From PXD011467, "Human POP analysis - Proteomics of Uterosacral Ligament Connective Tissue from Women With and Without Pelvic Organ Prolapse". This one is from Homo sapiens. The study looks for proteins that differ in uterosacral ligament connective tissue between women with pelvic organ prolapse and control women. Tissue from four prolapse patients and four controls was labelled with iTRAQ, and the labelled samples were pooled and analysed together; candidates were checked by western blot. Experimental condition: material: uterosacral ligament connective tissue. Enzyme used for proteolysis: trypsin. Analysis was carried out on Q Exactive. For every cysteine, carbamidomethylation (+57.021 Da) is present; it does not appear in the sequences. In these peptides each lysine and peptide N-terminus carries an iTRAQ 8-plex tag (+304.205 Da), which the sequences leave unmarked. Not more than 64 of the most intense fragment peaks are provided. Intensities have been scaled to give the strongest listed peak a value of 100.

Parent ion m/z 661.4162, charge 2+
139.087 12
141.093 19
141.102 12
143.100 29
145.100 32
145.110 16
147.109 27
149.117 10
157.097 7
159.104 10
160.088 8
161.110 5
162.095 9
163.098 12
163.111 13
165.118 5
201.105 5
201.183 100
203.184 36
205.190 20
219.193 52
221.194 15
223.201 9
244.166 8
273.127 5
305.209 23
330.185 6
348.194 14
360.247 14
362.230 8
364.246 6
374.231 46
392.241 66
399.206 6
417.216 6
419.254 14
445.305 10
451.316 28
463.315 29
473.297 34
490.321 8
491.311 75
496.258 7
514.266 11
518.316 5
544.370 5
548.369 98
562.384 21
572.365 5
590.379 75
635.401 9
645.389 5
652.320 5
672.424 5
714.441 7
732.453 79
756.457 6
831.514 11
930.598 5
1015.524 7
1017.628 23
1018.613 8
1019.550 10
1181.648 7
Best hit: TLAPSPK (strong)
Modified residues: only the fixed ones
Chemical formula: C46[13C]14H104N14[15N]2O16
Calculated mass: 1320.8227 Da
Explained intensity: 27%
Bond coverage: 4 of 6
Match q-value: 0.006
From protein: Mitotic checkpoint serine/threonine-protein kinase BUB1 (BUB1, O43683)
Observed mass: 1320.818 Da
Labelled peaks: 451.316 (y1+) | 548.369 (y2+) | 635.401 (y3+) | 732.453 (y4+) | 590.379 (b3+) | 714.441 (y4-H2O+) | 572.365 (b3-H2O+) | 756.457 (b5-H2O+) | 562.384 (a3+) | 305.209 (cleaved tag)